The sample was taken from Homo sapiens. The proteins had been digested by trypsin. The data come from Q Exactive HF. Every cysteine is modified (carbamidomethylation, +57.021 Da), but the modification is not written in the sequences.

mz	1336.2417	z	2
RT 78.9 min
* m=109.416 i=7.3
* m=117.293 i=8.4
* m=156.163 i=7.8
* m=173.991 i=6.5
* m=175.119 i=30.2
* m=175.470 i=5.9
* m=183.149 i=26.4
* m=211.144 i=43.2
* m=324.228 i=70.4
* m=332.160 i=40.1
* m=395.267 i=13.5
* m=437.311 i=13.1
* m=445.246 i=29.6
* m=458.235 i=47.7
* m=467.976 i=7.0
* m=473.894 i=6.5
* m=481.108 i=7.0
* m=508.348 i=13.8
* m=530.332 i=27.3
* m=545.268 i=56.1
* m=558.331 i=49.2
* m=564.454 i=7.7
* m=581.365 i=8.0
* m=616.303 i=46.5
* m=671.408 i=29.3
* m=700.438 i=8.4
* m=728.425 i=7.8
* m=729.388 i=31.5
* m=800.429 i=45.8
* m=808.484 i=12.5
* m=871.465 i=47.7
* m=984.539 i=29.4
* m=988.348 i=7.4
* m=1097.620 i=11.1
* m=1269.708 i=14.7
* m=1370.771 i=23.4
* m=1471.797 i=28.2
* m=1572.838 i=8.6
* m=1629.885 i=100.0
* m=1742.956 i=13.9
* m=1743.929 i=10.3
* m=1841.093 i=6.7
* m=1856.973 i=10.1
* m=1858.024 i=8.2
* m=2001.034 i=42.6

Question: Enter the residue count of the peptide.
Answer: The peptide is 27 residues long.

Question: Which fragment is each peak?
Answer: 175.119 (y1); 458.235 (y4); 545.268 (y5); 616.303 (y6); 729.388 (y7); 800.429 (y8); 871.465 (y9); 984.539 (y10); 1097.620 (y11); 1269.708 (y13); 1370.771 (y14); 1471.797 (y15); 1572.838 (y16); 1629.885 (y17); 1742.956 (y18); 1856.973 (y19); 2001.034 (y21); 332.160 (b3); 445.246 (b4); 558.331 (b5); 671.408 (b6); 728.425 (b7); 530.332 (a5); 700.438 (a7); 183.149 (int(PL-28)); 211.144 (int(PL)); 324.228 (int(PLL)); 437.311 (int(PLLL)); 581.365 (int(PLLLGS))

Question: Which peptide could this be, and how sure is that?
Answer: AYPLLLGSNIGTTTTALLAALASPADR, probability 0.99

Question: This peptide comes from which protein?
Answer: Sodium-dependent phosphate transport protein 2C (SLC34A3, Q8N130), residues 413 to 439.